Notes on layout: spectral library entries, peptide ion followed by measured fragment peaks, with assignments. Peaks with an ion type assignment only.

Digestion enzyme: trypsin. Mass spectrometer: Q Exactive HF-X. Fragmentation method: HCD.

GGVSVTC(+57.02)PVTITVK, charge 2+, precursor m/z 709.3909
129.102	49.38 y1-H2O+
130.086	26.07 y1-NH3+
147.112	45.51 y1+
186.124	13.18 a3+
214.118	28.91 b3+
283.139	89.63 b4-H2O+
298.176	13.58 internal PVT
301.150	40.62 b4+
347.228	22.74 y3+
382.206	14.12 b5-H2O+
561.359	22.08 y5+
757.481	97.04 y7+
917.516	50.04 y8+
1018.559	100.00 y9+
1117.616	20.37 y10+
Confidence in the match: almost certain, 99%

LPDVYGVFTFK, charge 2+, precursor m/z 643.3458
120.081	100.00 F immonium
129.102	37.79 y1-H2O+
130.086	17.19 y1-NH3+
136.076	33.01 Y immonium
147.112	28.54 y1+
183.149	41.36 a2+
185.091	16.70 internal PD-CO
211.144	25.95 b2+
213.087	58.50 internal PD
294.180	18.14 y2+
312.155	33.57 internal PDV
320.158	10.30 internal VYG
326.170	23.72 b3+
395.225	15.19 y3+
542.294	23.00 y4+
586.803	38.92 y10++
698.385	34.84 y6+
861.452	49.83 y7+
960.514	25.05 y8+
1075.543	42.75 y9+
Confidence in the match: almost certain, 99%

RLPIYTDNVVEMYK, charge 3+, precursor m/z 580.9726
129.102	30.79 y1-H2O+
130.086	14.84 y1-NH3+
136.076	100.00 Y immonium
147.113	25.63 y1+
175.119	10.63 b3-H2O++
201.123	8.70 internal VE-CO
217.082	5.95 internal TD
229.119	12.52 internal VE
230.077	5.06 internal DN
270.192	21.72 b2+
310.177	17.42 y2+
360.161	5.88 internal VEM
441.217	21.48 y3+
452.331	20.87 a4+
480.329	64.55 b4+
552.256	7.14 y4-H2O+
570.258	21.02 y4+
615.396	12.16 a5+
643.393	31.47 b5+
669.328	38.67 y5+
768.400	5.54 y6+
859.473	18.97 b7+
882.427	7.40 y7+
955.492	7.94 b8-H2O+
973.508	23.49 b8+
1098.514	7.40 y9+
Confidence in the match: almost certain, 99%

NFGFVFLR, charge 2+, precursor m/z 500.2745
72.081	34.40 V immonium
86.097	98.05 L/I immonium
87.056	7.53 a1+
120.081	100.00 F immonium
175.119	47.29 y1+
234.124	78.52 a2+
262.119	13.10 b2+
271.178	7.55 y2-NH3+
288.202	8.28 y2+
319.141	10.49 b3+
435.273	20.96 y3+
534.338	25.73 y4+
681.409	14.87 y5+
738.430	73.14 y6+
Confidence in the match: almost certain, 99%

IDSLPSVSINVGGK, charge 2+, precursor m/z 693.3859
129.102	9.75 y1-H2O+
130.086	5.86 y1-NH3+
147.113	9.20 y1+
185.092	7.48 internal PS
186.123	5.76 y2-H2O+
201.123	16.77 a2+
203.067	4.80 internal DS
204.134	8.64 y2+
229.118	36.79 b2+
261.155	8.01 y3+
298.139	53.81 b3-H2O+
316.149	54.15 b3+
371.189	6.00 internal PSVS
411.221	9.17 b4-H2O+
474.265	14.28 y5+
479.267	29.27 y10++
674.381	18.15 y7+
860.478	14.09 y9+
957.535	100.00 y10+
1157.645	6.57 y12+
Confidence in the match: almost certain, 99%

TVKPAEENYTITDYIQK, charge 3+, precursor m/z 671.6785
147.113	23.16 y1+
173.128	65.25 a2+
201.123	30.45 b2+
257.161	17.86 y2-H2O+
258.145	30.27 y2-NH3+
275.171	32.24 y2+
298.139	11.91 internal PAE
380.144	16.86 internal TDY
388.255	18.17 y3+
427.183	10.31 internal PAEE
493.231	18.30 internal ITDY
551.315	20.64 y4+
558.265	13.90 b10-H2O++
626.346	8.88 b6+
666.340	18.77 y5+
767.395	100.00 y6+
852.397	13.46 b8-NH3+
869.438	44.17 b8+
880.484	47.88 y7+
981.526	46.76 y8+
1115.554	8.71 b10-H2O+
1116.525	11.67 b10-NH3+
Confidence in the match: almost certain, 99%